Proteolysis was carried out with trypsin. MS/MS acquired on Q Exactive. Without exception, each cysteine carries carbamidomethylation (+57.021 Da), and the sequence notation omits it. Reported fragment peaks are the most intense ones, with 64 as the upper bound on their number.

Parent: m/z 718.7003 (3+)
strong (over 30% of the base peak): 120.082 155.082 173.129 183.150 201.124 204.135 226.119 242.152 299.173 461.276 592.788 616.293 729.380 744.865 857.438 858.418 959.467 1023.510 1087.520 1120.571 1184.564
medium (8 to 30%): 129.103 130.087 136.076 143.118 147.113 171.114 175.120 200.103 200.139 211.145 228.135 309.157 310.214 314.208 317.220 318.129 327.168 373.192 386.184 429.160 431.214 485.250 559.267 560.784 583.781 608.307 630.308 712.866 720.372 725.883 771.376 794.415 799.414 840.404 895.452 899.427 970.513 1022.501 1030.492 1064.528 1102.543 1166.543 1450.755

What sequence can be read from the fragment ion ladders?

Precursor record: m/z 718.7003 | charge 3+ | neutral mass 2153.079 Da.

Reading the y ions from the C-terminus, with water plus a proton (19.018) as the start:
y1 147.113: +128.095 = K
y2 204.135: +57.022 = G
y3 317.220: +113.085 = L/I
y5 461.276: +144.056 = a gap (could be G + S, in either order)
y6 608.307: +147.031 = M(+15.99)
y7 771.376: +163.069 = Y
y8 858.418: +87.042 = S
y9 959.467: +101.049 = T
y10 1030.492: +71.025 = A
y11 1087.520: +57.028 = G
y12 1184.564: +97.044 = P
From: last y ion; to: whole peptide (MH+); difference: 969.52 = residues left unassigned

b ladder from the N-terminus, baseline proton = 1.007:
b2 171.114: +170.107 = a gap (could be A + V, or G + L/I, in either order)
b3 299.173: +128.059 = Q
b4 485.250: +186.077 = W
b5 616.293: +131.043 = M
b6 729.380: +113.087 = L/I
b7 857.438: +128.058 = Q
b8 970.513: +113.075 = L/I

What the steps support is <gap 170.107>QWMLQLPGATSYM(+15.99)<gap 144.056>LGK; they leave the rest open. L = Leu or Ile.

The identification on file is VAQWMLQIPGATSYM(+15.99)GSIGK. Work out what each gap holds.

The gap of 170.107 is VA, calculated 170.106.
The gap of 144.056 is GS, calculated 144.053.
Total: 2153.065 Da calculated, 2153.079 Da from the precursor.

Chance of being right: 0.99
Fragment matches:
1184.56  y12
592.79  y12++
1120.57  y12-CH4SO
201.12  SI internal
155.08  PG internal
858.42  y8
1023.51  y11-CH4SO
959.47  y9
173.13  SI-CO internal
204.14  y2
616.29  b5
226.12  PGA internal
299.17  b3
242.15  LQ internal
729.38  b6
857.44  b7
1087.52  y11
183.15  IP-CO internal
461.28  y5
560.78  y12-CH4SO++
129.10  y1-H2O
171.11  b2
583.78  y12-H2O++
771.38  y7
136.08  immonium Y
143.12  a2
1166.54  y12-H2O
211.15  IP internal
318.13  WM internal
373.19  MLQ internal
895.45  y9-CH4SO
386.18  y7++
608.31  y6
485.25  b4
970.51  b8
130.09  y1-NH3
1030.49  y10
147.11  y1
431.21  WML internal
840.40  b7-NH3
317.22  y3
327.17  PGAT internal
200.10  AQ internal